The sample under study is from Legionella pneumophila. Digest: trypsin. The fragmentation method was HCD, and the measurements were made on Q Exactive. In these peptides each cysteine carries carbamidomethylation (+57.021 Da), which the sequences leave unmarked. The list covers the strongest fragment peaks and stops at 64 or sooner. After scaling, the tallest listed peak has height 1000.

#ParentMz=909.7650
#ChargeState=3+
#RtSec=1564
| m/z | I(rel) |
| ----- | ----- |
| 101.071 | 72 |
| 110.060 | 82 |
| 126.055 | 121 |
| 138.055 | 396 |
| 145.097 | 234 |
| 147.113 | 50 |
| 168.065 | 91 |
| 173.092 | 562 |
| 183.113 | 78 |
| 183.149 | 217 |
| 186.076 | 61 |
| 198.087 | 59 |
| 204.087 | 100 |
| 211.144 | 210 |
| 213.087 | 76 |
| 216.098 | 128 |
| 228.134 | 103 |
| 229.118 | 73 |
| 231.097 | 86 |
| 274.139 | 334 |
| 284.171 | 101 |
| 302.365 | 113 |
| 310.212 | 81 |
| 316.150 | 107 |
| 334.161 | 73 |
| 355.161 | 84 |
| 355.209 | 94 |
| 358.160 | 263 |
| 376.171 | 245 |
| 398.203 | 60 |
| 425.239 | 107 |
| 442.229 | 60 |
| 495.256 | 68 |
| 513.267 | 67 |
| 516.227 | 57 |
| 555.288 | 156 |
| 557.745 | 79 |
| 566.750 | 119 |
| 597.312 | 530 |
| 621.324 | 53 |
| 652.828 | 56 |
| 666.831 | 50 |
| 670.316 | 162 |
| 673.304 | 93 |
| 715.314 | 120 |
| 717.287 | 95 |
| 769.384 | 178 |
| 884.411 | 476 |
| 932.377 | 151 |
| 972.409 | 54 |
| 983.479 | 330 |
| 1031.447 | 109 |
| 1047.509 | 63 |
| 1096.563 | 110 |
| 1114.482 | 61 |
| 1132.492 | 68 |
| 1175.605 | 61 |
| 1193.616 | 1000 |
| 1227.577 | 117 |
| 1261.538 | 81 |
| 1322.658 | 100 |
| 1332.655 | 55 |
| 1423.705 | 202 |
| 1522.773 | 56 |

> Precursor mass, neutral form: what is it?
It comes to 2726.273 Da, via (m/z − 1.00728) × 3.

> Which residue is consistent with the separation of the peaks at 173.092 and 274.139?
A difference of 101.047 is observed; it matches threonine (T), residue mass 101.048.

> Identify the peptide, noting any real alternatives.
TATPAADM(+15.99)SQSQVTEPLVDVDAEAHK (prob. 0.99)

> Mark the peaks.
{"1193.616": "y11", "173.092": "b2", "597.312": "y11^2+", "884.411": "y8", "274.139": "b3", "983.479": "y9", "145.097": "a2", "183.149": "internal PL-28", "211.144": "internal PL", "1423.705": "y13", "769.384": "y7", "670.316": "y6", "555.288": "y5", "216.098": "internal SQ", "1227.577": "y23^2+", "1096.563": "y10", "425.239": "internal PLVD", "228.134": "internal QV", "284.171": "y2", "1322.658": "y12", "355.209": "y3", "231.097": "internal TE", "355.161": "internal PAAD", "310.212": "internal PLV", "213.087": "internal TE-18", "101.071": "immonium Q", "495.256": "b6-18", "513.267": "b6", "1175.605": "y11-18", "442.229": "b5", "198.087": "internal SQ-18", "1522.773": "y14", "652.828": "y12-18^2+", "972.409": "b10-18", "147.113": "y1"}

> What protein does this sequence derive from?
DUF945 domain-containing protein (JBJ86_06030, A0AAN5PGD9), residues 377 to 402.

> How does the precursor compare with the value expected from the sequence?
The m/z calculates to 909.7641, so the error is +1.0 ppm.

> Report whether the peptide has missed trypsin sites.
No, none.